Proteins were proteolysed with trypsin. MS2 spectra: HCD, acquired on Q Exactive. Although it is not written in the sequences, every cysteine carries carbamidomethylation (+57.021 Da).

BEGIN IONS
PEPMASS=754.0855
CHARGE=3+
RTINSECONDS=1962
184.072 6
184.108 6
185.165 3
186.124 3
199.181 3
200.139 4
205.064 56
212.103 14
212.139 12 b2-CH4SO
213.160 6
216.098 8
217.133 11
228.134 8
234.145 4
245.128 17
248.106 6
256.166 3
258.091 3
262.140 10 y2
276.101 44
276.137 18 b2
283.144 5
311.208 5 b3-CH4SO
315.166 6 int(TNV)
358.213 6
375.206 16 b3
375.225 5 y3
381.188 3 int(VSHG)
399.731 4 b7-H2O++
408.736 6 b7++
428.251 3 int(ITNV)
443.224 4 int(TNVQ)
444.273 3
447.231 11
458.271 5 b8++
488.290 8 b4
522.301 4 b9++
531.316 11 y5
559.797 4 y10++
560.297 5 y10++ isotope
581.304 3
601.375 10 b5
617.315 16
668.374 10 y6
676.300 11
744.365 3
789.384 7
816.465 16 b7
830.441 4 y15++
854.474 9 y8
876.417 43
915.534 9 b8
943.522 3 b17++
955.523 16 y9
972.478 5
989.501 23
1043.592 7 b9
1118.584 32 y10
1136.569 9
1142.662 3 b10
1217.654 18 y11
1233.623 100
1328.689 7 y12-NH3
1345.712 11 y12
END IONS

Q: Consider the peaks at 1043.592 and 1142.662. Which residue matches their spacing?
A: Peak-to-peak difference 99.070; matches valine (V), residue mass 99.068.

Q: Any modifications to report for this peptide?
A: Yes, the peptide is modified: oxidation on M1.

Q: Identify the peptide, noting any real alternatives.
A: {"M(ox)KVLITNVQVYTVSHGVIDK": "near certain"}

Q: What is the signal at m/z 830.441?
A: The ion y15++ gives the peak at m/z 830.441; it corresponds to the last 15 residues (TNVQVYTVSHGVIDK), charge 2+.